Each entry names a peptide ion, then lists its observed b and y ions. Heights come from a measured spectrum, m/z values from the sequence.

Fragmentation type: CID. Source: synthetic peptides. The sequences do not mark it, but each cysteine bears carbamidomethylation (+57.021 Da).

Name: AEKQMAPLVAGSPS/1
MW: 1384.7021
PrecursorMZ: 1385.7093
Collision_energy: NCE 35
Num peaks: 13
457.241 20 b4
659.318 80 b6
727.398 340 y8
798.436 60 y9
869.455 80 b8
929.476 10 y10
968.523 430 b9
1039.560 380 b10
1057.535 20 y11
1096.582 170 b11
1183.614 999 b12
1185.630 130 y12
1280.667 50 b13

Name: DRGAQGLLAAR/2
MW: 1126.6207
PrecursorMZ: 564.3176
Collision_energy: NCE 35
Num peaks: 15
175.119 20 y1
272.135 20 b2
300.695 10 y6^2+
317.193 10 y3
430.277 70 y4
506.804 999 y10^2+
543.361 20 y5
600.383 60 y6
698.358 30 b7
728.441 30 y7
799.478 20 y8
811.442 40 b8
856.500 110 y9
882.479 30 b9
953.516 50 b10

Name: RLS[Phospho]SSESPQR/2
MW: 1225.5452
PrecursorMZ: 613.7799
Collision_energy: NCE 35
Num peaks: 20
175.119 40 y1
270.192 280 b2
303.178 110 y2
395.688 20 y7^2+
400.230 300 y3
414.168 20 b7^2+
437.191 50 b3
462.695 20 b8^2+
487.262 999 y4
524.223 20 b4
526.724 40 b9^2+
535.729 220 y9^2+
703.337 140 y6
740.297 320 b6
790.369 749 y7
827.329 110 b7
924.382 60 b8
957.367 200 y8
1052.441 90 b9
1070.451 30 y9

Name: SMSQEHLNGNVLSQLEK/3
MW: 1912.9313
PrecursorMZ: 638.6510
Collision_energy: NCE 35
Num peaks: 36
219.080 40 b2
276.155 20 y2
350.640 20 b6^2+
359.211 30 y6^2+
389.239 10 y3
408.745 20 y7^2+
464.203 30 b8^2+
465.766 10 y8^2+
492.714 10 b9^2+
494.277 10 y9^2+
517.298 30 y4
549.735 50 b10^2+
551.299 30 y10^2+
563.213 20 b5
599.269 350 b11^2+
604.330 300 y5
607.841 20 y11^2+
655.812 60 b12^2+
676.370 30 y12^2+
699.328 20 b13^2+
700.272 20 b6
717.414 509 y6
740.891 20 y13^2+
763.357 10 b14^2+
804.921 30 y14^2+
813.356 20 b7
816.483 70 y7
819.899 20 b15^2+
848.437 999 y15^2+
884.420 60 b16^2+
927.399 40 b8
930.525 20 y8
984.420 10 b9
987.547 30 y9
1098.463 20 b10
1197.532 10 b11

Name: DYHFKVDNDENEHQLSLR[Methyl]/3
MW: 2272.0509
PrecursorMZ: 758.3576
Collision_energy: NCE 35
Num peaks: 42
251.671 29 y4^2+
302.219 44 y2
384.230 147 y6^2+
389.251 162 y3
416.156 397 b3
448.751 73 y7^2+
453.211 59 b7^2+
502.335 279 y4
505.773 147 y8^2+
563.225 308 b4
567.746 44 b9^2+
570.294 382 y9^2+
627.807 191 y10^2+
630.393 382 y5
632.267 59 b10^2+
684.829 646 y11^2+
689.289 132 b11^2+
691.320 162 b5
742.342 250 y12^2+
767.452 220 y6
790.388 118 b6
791.876 617 y13^2+
822.340 147 b13^2+
855.924 734 y14^2+
886.369 191 b14^2+
896.495 103 y7
905.415 176 b7
929.458 999 y15^2+
942.911 73 b15^2+
986.427 59 b16^2+
997.988 103 y16^2+
1010.538 103 y8
1019.458 59 b8
1042.969 73 b17^2+
1079.519 29 y17^2+
1134.485 147 b9
1139.580 73 y9
1254.607 44 y10
1263.528 73 b10
1368.650 59 y11
1377.571 29 b11
1506.613 73 b12

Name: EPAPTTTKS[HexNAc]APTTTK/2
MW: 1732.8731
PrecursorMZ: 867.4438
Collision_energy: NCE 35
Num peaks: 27
298.140 10 b3
349.208 10 y3
413.719 40 b8^2+
496.240 20 b5
518.780 20 y8^2+
547.309 230 y5
618.346 120 y6
619.827 20 y10^2+
693.343 40 b12^2+
698.336 20 b7
718.878 649 y12^2+
743.867 90 b13^2+
754.396 270 y13^2+
794.391 10 b14^2+
802.923 999 y14^2+
826.430 50 b8
908.457 120 y7
1036.552 120 y8
1116.542 10 b9
1137.600 100 y9
1187.579 50 b10
1238.647 40 y10
1284.632 20 b11
1385.679 30 b12
1436.748 90 y12
1486.727 20 b13
1507.785 20 y13

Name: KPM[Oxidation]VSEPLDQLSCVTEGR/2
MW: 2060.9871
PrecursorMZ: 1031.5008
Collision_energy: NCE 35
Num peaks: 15
462.231 95 y4
688.333 238 b6
721.330 95 y6
808.362 190 y7
918.927 95 y16^2+
921.446 95 y8
967.453 523 y17^2+
1013.497 999 b9
1049.504 809 y9
1164.531 143 y10
1374.668 951 y12
1503.711 143 y13
1590.743 285 y14
1689.811 190 y15
1836.847 48 y16

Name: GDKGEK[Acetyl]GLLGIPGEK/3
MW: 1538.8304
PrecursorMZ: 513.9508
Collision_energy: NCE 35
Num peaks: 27
301.151 20 b3
329.164 10 b6^2+
357.213 210 y7^2+
358.172 10 b4
413.755 30 y8^2+
414.217 260 b8^2+
430.230 200 y4
442.266 30 y9^2+
470.759 999 b9^2+
487.215 30 b5
499.269 160 b10^2+
527.319 40 y10^2+
543.314 80 y5
555.811 210 b11^2+
600.335 909 y6
604.338 40 b12^2+
632.848 10 b13^2+
657.320 70 b6
684.398 20 y13^2+
697.370 40 b14^2+
713.419 310 y7
714.342 90 b7
741.912 10 y14^2+
826.503 20 y8
827.426 130 b8
883.525 10 y9
997.531 10 b10

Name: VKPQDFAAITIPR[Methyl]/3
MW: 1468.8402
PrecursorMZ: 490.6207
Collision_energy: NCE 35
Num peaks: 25
189.135 10 y1
228.171 80 b2
250.663 70 y4^2+
286.187 330 y2
307.205 220 y5^2+
342.724 70 y6^2+
378.242 10 y7^2+
393.711 60 b7^2+
399.271 350 y3
429.229 140 b8^2+
453.282 10 b4
485.771 10 b9^2+
500.319 999 y4
536.295 360 b10^2+
568.309 20 b5
592.837 140 b11^2+
613.403 370 y5
621.846 150 y11^2+
684.440 60 y6
685.893 20 y12^2+
715.377 20 b6
786.414 80 b7
857.452 250 b8
970.536 60 b9
1071.583 10 b10

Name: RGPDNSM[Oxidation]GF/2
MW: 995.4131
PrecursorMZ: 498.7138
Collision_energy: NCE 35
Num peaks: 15
166.086 230 y1
214.130 20 b2
223.108 589 y2
370.143 200 y3
387.664 40 b7^2+
416.174 210 b8^2+
426.210 130 b4
457.175 200 y4
540.253 190 b5
571.218 70 y5
627.284 170 b6
686.245 10 y6
774.320 999 b7
783.298 30 y7
831.341 380 b8